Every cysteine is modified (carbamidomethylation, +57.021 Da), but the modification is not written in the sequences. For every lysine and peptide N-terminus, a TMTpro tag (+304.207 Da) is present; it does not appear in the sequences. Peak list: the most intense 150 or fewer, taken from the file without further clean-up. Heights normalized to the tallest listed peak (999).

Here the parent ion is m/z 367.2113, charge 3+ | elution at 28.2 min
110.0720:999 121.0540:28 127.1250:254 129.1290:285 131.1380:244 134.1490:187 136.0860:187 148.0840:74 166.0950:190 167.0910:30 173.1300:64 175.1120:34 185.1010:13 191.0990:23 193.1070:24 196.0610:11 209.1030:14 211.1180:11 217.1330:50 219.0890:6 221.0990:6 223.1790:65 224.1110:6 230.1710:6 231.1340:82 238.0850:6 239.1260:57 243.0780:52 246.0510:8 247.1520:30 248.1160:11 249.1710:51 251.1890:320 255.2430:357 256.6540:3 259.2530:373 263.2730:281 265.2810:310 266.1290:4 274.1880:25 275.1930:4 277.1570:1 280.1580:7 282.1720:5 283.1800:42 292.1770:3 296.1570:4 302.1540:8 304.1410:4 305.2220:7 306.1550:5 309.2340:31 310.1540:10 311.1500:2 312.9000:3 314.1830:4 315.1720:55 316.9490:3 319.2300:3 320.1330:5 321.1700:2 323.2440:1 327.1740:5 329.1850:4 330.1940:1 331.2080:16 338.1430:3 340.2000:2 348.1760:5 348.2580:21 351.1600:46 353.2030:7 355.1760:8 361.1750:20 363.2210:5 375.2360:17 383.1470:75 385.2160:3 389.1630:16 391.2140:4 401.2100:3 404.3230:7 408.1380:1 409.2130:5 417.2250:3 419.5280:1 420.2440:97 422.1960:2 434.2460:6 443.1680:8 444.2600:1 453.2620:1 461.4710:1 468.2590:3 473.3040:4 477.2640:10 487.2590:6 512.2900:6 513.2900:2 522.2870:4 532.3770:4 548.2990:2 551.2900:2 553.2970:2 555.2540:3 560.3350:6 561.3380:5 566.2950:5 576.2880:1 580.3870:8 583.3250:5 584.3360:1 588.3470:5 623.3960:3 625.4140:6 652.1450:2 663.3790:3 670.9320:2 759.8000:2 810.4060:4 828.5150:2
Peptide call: DPAHTVR
Conf.: 85%
Also possible: another sequence or form, probability 15%
Elemental formula: C41[13C]7H79N13[15N]2O14 | Precursor mass error: +1.3 ppm | Intensity explained: 39% | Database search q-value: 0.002 | Precursor neutral mass: 1098.612 Da | Order taken from the database: V6-R7
Marked peaks: Imm-H = 110.0720, tag reporter = 129.1290, tag reporter = 127.1250, tag reporter = 131.1380, tag reporter = 134.1490, b1 = 420.2440, y2 = 274.1880, y3 = 375.2360, a3 = 560.3350, y4 = 512.2900, y5 = 583.3250, y5-NH3 = 566.2950, internal PAH = 306.1550, y2 iso1 = 275.1930, y4^2+ = 256.6540, y4 iso1 = 513.2900

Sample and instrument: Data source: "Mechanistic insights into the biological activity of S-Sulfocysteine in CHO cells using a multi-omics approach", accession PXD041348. Organism(s): Cricetulus griseus. Experimental condition: run type: fraction series; strain: CHO-K1 GS; material: cells; extract: tryptic peptides, high pH reversed-phase fraction; fraction: fraction 1. The protease used was trypsin. Instrument used: timsTOF Pro.